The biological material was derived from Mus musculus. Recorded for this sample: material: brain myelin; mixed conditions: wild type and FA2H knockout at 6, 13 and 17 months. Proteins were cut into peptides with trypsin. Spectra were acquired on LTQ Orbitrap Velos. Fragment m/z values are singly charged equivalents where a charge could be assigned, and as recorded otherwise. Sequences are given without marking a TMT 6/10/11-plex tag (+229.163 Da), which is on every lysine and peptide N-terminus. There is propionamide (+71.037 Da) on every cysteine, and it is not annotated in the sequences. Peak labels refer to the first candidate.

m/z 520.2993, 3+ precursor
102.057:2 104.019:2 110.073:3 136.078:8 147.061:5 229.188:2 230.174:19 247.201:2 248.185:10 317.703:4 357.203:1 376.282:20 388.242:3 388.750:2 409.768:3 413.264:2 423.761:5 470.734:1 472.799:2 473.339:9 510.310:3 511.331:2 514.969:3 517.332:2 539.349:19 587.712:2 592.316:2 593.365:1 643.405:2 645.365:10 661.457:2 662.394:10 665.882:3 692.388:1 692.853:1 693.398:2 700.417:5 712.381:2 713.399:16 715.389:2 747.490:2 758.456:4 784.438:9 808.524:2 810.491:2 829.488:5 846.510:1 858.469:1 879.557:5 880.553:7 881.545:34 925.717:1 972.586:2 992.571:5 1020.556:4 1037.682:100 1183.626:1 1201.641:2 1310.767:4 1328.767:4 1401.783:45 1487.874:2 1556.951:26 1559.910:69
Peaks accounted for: 376.282 = y1, 539.349 = y2, 230.174 = whole tag, 713.399 = y3, 662.394 = b3, 645.365 = b3-NH3, 784.438 = y4, 136.078 = Imm-Y, 423.761 = b5++, 829.488 = b5-NH3, 992.571 = a6, 758.456 = b4-NH3, 1020.556 = b6, 388.242 = b4++, 102.057 = Imm-E, 592.316 = b7++, 846.510 = b5, 357.203 = y3++, 1183.626 = b7
Best match: RFEIACYK [confident]
Elemental formula: C66[13C]8H117N15[15N]2O17S
Calculated monoisotopic mass: 1557.8743 Da
Error: +1.1 ppm
Explained intensity: 27%
Source protein: Ribosome maturation protein SBDS (Sbds, P70122)
Stretches of unproven order: R1-E3